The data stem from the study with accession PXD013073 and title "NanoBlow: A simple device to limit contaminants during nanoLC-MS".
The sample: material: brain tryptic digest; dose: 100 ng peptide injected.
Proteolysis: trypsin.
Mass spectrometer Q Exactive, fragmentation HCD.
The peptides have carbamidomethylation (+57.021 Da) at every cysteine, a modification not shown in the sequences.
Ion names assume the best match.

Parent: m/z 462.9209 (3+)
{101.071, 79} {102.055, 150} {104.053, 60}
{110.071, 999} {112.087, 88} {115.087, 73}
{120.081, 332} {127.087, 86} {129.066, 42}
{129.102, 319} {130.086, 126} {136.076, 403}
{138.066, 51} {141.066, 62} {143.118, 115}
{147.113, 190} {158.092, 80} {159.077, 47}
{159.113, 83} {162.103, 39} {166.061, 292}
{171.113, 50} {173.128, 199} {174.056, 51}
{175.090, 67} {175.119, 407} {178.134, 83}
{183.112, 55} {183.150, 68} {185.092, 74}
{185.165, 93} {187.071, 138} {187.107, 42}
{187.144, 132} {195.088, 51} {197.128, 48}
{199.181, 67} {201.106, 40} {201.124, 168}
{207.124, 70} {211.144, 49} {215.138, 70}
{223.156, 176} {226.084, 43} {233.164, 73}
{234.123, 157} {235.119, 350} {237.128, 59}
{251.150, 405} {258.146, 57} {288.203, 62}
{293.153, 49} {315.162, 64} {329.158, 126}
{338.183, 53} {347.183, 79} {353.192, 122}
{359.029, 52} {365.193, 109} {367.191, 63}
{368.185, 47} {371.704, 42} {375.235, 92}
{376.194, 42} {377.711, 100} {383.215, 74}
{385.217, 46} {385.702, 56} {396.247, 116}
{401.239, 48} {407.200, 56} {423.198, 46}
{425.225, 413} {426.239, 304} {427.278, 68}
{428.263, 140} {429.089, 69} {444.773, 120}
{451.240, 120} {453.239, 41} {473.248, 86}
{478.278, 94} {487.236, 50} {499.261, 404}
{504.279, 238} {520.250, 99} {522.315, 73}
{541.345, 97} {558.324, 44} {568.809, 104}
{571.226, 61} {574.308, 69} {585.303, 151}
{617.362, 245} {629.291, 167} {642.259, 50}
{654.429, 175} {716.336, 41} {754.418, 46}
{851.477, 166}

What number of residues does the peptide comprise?
It has 12 residues.

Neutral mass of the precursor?
A neutral mass of 1385.741 Da follows from (m/z − 1.00728) × 3.

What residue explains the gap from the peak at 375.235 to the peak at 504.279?
They sit 129.044 apart, and that matches glutamate (E) (residue mass 129.043).

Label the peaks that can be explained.
- y1, 175.119
- y3, 375.235
- y4, 504.279
- y5, 617.362
- y6, 754.418
- y6++, 377.711
- y7, 851.477
- y7++, 426.239
- y10++, 568.809
- y11+++, 425.225
- b2, 251.150
- b7++, 385.702
- y1-NH3, 158.092
- a2, 223.156
- internal-HGEV, 423.198
- imm E, 102.055
- imm H, 110.071
- imm R-NH3, 112.087

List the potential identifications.
LHGEVPHIEVTR - secure